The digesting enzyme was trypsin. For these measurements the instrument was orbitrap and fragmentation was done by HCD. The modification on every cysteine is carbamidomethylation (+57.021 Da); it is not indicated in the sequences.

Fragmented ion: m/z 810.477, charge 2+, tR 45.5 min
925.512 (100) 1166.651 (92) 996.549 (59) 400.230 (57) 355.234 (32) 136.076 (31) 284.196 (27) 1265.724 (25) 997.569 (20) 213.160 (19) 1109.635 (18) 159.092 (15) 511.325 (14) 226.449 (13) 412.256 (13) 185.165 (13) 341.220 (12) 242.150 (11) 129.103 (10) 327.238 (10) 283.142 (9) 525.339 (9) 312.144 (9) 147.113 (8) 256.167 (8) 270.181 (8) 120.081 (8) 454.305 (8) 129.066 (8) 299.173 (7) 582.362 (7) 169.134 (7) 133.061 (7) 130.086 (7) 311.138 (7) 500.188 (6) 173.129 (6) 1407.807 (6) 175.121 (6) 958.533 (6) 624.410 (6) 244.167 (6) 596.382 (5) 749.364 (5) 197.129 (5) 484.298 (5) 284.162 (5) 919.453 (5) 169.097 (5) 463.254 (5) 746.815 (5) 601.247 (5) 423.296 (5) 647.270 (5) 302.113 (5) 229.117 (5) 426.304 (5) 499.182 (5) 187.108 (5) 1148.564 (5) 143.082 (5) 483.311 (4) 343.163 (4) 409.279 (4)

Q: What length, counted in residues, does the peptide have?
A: It contains 16 residues.

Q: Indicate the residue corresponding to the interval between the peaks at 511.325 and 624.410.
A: Gap: 113.085 | Match: leucine or isoleucine (L/I) | Residue mass: 113.084

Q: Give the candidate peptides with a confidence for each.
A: VLAAVGIAPVTLDPQR 99%

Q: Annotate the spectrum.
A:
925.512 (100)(y8) 1166.651 (92)(y11) 996.549 (59)(y9) 400.230 (57)(y3) 355.234 (32)(b4) 136.076 (31)(?) 284.196 (27)(b3) 1265.724 (25)(y12) 997.569 (20)(?) 213.160 (19)(b2) 1109.635 (18)(y10) 159.092 (15)(?) 511.325 (14)(b6) 226.449 (13)(?) 412.256 (13)(?) 185.165 (13)(a2) 341.220 (12)(internal AVGI) 242.150 (11)(internal AAV) 129.103 (10)(?) 327.238 (10)(a4) 283.142 (9)(?) 525.339 (9)(?) 312.144 (9)(?) 147.113 (8)(?) 256.167 (8)(internal LAA) 270.181 (8)(internal VGI) 120.081 (8)(?) 454.305 (8)(b5) 129.066 (8)(?) 299.173 (7)(internal AAVG) 582.362 (7)(?) 169.134 (7)(internal PV-CO) 133.061 (7)(?) 130.086 (7)(?) 311.138 (7)(?) 500.188 (6)(?) 173.129 (6)(?) 1407.807 (6)(y14) 175.121 (6)(y1) 958.533 (6)(?) 624.410 (6)(b7) 244.167 (6)(?) 596.382 (5)(?) 749.364 (5)(?) 197.129 (5)(internal PV) 484.298 (5)(?) 284.162 (5)(?) 919.453 (5)(?) 169.097 (5)(internal AP) 463.254 (5)(y8++) 746.815 (5)(?) 601.247 (5)(?) 423.296 (5)(?) 647.270 (5)(?) 302.113 (5)(?) 229.117 (5)(internal LD) 426.304 (5)(?) 499.182 (5)(?) 187.108 (5)(?) 1148.564 (5)(?) 143.082 (5)(internal AA) 483.311 (4)(?) 343.163 (4)(?) 409.279 (4)(?)

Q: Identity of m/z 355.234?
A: The peak at m/z 355.234 belongs to b4, i.e. the first 4 residues (VLAA), charge 1+.

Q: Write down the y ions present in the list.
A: y1, y3, y8, y9, y10, y11, y12 and y14.

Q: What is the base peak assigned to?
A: You are looking at y8 at m/z 925.512, which corresponds to the last 8 residues (PVTLDPQR), charge 1+.